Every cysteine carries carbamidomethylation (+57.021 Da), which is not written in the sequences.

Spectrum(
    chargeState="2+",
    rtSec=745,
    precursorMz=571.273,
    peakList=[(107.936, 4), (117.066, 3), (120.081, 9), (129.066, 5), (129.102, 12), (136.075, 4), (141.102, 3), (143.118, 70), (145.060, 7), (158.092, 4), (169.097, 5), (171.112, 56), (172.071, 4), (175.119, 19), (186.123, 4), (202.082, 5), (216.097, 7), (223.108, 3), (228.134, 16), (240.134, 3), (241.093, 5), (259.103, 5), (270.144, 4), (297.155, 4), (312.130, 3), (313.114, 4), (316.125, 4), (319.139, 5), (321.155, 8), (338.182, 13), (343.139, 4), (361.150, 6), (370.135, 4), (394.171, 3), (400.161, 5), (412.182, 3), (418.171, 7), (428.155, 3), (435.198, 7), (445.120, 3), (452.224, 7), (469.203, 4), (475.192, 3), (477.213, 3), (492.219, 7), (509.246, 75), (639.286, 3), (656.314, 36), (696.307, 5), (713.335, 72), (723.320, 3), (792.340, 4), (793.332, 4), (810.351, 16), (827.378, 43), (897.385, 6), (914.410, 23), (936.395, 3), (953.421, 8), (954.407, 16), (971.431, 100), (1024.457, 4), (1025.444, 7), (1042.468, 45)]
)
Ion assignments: y1 +R (175.119); y2 +Y (338.182); y3 +N (452.224); y4 +G (509.246); y5 +F (656.314); y6 +G (713.335); y7 +N (827.378); y8 +S (914.410); y9 +G (971.431); y10 +A (1042.468); b2 +VA (171.112); b3 +G (228.134); y1-NH3 (158.092); y2-NH3 (321.155); y3-NH3 (435.198); y4-NH3 (492.219); y5-NH3 (639.286); y6-NH3 (696.307); y7-NH3 (810.351); y8-NH3 (897.385); y9-H2O (953.421); y9-NH3 (954.407); y9-H2O^2 (477.213); y10-H2O (1024.457); y10-NH3 (1025.444); b4-H2O (297.155); b5-NH3 (412.182); b6-NH3 (469.203); a2 (143.118); internal-GS-CO (117.066); internal-AG (129.066); internal-GS (145.060); internal-NG (172.071); internal-SN (202.082); internal-AGS (216.097); internal-GSN-H2O (241.093); internal-GSN (259.103); internal-GSNG (316.125); internal-NGF (319.139); imm. F (120.081); imm. Y (136.075)
Assignment: VAGSNGFGNYR
ID confidence: 99%
Modifications: none; Bond coverage: 10 of 10; Peptide ends: one end was not made by the enzyme; Stretches of unproven order: none

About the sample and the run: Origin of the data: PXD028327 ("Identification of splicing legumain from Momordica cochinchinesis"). Organism(s): Momordica cochinchinensis. Experimental condition: material: seed; extract: purified legumain fraction, SDS-PAGE gel band. Digestion protease: trypsin. Instrument: LTQ Orbitrap Elite (fragmentation by HCD).